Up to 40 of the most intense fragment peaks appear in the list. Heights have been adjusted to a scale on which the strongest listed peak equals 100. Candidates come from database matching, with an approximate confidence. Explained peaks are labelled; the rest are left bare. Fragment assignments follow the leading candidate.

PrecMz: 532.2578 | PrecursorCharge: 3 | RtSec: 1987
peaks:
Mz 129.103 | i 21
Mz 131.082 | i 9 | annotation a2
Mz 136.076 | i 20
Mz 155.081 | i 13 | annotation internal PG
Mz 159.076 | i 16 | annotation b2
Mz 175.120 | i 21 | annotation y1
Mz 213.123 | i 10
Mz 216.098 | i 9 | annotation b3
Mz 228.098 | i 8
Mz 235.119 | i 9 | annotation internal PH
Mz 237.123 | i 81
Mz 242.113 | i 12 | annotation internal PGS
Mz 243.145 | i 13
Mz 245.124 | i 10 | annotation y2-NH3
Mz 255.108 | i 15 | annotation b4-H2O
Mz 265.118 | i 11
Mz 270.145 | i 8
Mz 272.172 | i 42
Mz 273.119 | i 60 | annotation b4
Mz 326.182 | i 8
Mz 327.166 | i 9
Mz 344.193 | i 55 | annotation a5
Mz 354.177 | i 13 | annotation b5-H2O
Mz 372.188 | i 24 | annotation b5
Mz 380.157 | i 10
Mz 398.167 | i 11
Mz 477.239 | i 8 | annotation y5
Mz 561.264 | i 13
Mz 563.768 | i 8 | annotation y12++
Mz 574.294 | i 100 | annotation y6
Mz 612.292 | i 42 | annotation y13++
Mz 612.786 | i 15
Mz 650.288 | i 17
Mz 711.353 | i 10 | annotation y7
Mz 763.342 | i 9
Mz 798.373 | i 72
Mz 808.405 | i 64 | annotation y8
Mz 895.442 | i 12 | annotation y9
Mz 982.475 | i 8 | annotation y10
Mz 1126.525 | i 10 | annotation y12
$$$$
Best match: TGGGVPGSSSPHPGTGSR (prob. 0.99)
Molecular formula: C64H103N23O25; Theoretical neutral mass: 1593.7495 Da; Mass error: +1.3 ppm; Matched intensity: 58%; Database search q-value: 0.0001; Source protein: Arf-GAP with GTPase, ANK repeat and PH domain-containing protein 2 (Agap2, Q3UHD9); Taxon: Mus musculus; Residues whose order the peaks leave open: T1-G2, G7-S8, G14-S17

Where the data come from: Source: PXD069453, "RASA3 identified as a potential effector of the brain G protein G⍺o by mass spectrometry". Origin (species): Mus musculus. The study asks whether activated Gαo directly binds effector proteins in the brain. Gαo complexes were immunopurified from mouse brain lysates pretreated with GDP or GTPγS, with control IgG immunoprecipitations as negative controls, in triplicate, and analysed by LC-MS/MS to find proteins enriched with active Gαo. Recorded for this sample: material: whole brain lysate immunoprecipitate; treatment: anti-Gαo IP, GTPγS; dose: 100 µM nucleotide; extract: gel plug in-gel tryptic digest. The sample was digested using trypsin. Peptides were fragmented with HCD and the spectra were recorded on Q Exactive Plus.